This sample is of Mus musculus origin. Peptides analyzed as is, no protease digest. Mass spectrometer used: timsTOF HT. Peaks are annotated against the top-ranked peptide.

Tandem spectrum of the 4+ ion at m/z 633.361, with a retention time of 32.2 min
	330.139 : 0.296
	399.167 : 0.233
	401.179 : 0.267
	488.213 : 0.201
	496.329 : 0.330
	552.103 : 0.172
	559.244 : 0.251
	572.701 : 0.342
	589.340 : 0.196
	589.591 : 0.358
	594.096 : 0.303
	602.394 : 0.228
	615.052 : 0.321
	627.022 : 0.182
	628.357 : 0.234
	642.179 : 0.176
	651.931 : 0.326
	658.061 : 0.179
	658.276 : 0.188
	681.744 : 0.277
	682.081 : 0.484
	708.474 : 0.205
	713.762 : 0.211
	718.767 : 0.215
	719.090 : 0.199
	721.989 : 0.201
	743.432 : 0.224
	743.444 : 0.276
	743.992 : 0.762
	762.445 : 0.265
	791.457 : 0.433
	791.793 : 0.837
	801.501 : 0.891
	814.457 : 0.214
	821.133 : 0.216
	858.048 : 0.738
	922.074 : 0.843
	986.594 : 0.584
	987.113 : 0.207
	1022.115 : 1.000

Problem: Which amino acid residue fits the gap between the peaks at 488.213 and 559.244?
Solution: Gap 71.031: alanine (A), residue mass 71.037.

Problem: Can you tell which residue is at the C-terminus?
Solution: Lysine (K).

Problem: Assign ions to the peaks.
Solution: internal-SGGQ at 330.139; b6 at 488.213; y13^3+ at 496.329; b7 at 559.244; y10^2+ at 602.394; y16^3+ at 615.052; y11^2+ at 651.931; y17^3+ at 658.061; y18^3+ at 681.744; y18^3+ isotope at 682.081; y12^2+ at 708.474; y20^3+ at 743.444; y13^2+ at 743.992; y21^3+ at 762.445; y22^3+ at 791.457; y22^3+ isotope at 791.793; y14^2+ at 801.501; y15^2+ at 858.048; y16^2+ at 922.074; y17^2+ at 986.594; y18^2+ at 1022.115

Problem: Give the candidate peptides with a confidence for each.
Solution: {"ASSGGQAEQLDALVKKDKVVVFLK": 0.99}

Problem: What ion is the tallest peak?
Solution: For m/z 1022.115, the assignment is y18^2+: the last 18 residues (AEQLDALVKKDKVVVFLK), charge 2+.